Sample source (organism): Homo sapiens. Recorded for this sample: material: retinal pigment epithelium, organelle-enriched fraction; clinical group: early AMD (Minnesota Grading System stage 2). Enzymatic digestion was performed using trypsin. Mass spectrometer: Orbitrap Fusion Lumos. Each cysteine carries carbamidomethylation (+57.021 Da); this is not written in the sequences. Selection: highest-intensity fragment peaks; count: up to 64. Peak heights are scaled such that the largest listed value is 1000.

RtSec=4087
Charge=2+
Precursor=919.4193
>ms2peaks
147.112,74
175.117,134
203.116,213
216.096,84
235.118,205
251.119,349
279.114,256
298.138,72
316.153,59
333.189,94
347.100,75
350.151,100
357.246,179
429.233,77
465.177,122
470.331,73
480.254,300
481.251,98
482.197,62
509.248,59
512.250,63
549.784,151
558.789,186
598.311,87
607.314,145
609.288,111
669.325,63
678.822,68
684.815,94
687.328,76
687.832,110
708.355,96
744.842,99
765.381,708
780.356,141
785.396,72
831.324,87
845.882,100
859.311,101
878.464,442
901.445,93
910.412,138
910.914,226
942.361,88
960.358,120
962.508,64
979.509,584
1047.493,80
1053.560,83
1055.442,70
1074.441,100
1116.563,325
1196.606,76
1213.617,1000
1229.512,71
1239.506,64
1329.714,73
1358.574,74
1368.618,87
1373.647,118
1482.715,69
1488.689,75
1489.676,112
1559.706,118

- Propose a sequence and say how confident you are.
  FMADCPHTIGVEFGTR
Confidence: 99%
Close rivals: nothing close

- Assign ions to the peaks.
  175.117 [y(1)], 333.189 [y(3)], 480.254 [y(4)], 609.288 [y(5)], 708.355 [y(6)], 765.381 [y(7)], 878.464 [y(8)], 979.509 [y(9)], 1116.563 [y(10)], 558.789 [y(10)++], 1213.617 [y(11)], 607.314 [y(11)++], 1373.647 [y(12)], 687.328 [y(12)++], 1488.689 [y(13)], 744.842 [y(13)++], 1559.706 [y(14)], 780.356 [y(14)++], 845.882 [y(15)++], 279.114 [b(2)], 350.151 [b(3)], 465.177 [b(4)], 859.311 [b(7)], 960.358 [b(8)], 1229.512 [b(11)], 1358.574 [b(12)], 316.153 [y(3)-NH3], 481.251 [y(9)-H2O++], 549.784 [y(10)-H2O++], 1196.606 [y(11)-NH3], 598.311 [y(11)-H2O++], 678.822 [y(12)-NH3++], 942.361 [b(8)-H2O], 1055.442 [b(9)-H2O], 251.119 [a(2)], 831.324 [a(7)], 910.412 [parent-H2O++], 235.118 [internal PH], 347.100 [internal ADC], 687.832 [y(12)++ isotope], 910.914 [parent-H2O++ isotope]
Likely co-fragmented peptide: NVTGHYISPFHDIPLK/2 at m/z 919.48, with 147.112 [y(1)], 357.246 [y(3)], 470.331 [y(4)], 1053.560 [y(9)], 1329.714 [y(11)], 1368.618 [b(12)]